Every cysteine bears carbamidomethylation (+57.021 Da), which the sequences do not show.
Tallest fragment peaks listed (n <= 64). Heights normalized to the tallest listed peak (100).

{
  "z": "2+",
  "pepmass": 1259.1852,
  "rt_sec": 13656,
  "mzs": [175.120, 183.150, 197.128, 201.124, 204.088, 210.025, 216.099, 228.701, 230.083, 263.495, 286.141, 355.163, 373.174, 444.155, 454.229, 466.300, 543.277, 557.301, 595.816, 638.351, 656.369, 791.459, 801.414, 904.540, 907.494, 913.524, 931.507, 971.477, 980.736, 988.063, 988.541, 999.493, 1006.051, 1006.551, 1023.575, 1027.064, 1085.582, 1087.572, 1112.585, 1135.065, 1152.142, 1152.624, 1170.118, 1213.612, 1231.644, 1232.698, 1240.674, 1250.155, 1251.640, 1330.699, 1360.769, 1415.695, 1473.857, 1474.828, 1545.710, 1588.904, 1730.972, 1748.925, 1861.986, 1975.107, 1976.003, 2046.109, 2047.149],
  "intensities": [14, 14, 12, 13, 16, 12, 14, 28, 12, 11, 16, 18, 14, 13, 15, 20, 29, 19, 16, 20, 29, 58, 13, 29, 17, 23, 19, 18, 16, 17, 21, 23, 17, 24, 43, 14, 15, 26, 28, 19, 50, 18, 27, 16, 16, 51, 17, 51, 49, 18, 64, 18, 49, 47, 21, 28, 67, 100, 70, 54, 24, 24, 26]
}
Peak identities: {"y6": 791.459, "y7": 904.540, "y10": 1232.698, "y11": 1360.769, "y12": 1473.857, "y13": 1588.904, "y14": 1748.925, "y15": 1861.986, "y15^2": 931.507, "y16": 1975.107, "y16^2": 988.063, "y17": 2046.109, "y17^2": 1023.575, "y20^2": 1152.142, "b3": 286.141, "b4": 373.174, "b6": 543.277, "b7": 656.369, "b4-18": 355.163, "b5-18": 454.229, "b7-18": 638.351, "precursor-18^2": 1250.155, "internal NT": 216.099}
Rank 1: VDASVALLCDIQNTIINNLFRK
Confidence in the match: very high
Mods: only the fixed ones; Molecular formula: C110H185N31O34S; Error: +5.5 ppm; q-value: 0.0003; Source protein: Short/branched chain specific acyl-CoA dehydrogenase, mitochondrial (Acadsb, Q9DBL1); Residues: 131-152; Species: Mus musculus; Neutral mass: 2516.356 Da

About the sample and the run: The sample was sourced from Mus musculus. Conditions of this sample: material: primary hepatocytes; genotype: liver-specific Cluh knockout. Digested with trypsin. For these measurements the instrument was Q Exactive and fragmentation was done by HCD.